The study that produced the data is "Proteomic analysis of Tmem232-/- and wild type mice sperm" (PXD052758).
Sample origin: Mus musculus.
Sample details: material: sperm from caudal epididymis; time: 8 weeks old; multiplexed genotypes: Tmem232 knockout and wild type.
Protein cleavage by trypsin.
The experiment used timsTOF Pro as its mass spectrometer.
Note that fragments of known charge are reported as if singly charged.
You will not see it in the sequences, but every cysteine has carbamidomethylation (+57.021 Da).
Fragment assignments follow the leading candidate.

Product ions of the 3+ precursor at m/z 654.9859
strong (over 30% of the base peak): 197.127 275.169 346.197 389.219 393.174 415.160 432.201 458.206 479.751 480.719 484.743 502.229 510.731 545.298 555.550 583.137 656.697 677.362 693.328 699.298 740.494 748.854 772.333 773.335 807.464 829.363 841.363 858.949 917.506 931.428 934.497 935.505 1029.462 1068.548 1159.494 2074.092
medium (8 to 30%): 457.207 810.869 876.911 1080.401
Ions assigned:
ion	m/z
y3 +GAK	275.169
y6 +QAA	545.298
y9 +ELF	934.497
b3 +FFH	432.201
b6 +PDQ	772.333
b8 +WA	1029.462
Interpretation: FFHPDQWAELFQAAGAK
Reliability: 0.90
Could also be: none close
Modifications: none
Elemental formula: C94H127N23O24
Error: -3.3 ppm
Explained intensity: 18%
Cleavages seen: 5 of 16
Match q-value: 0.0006
Organism: Mus musculus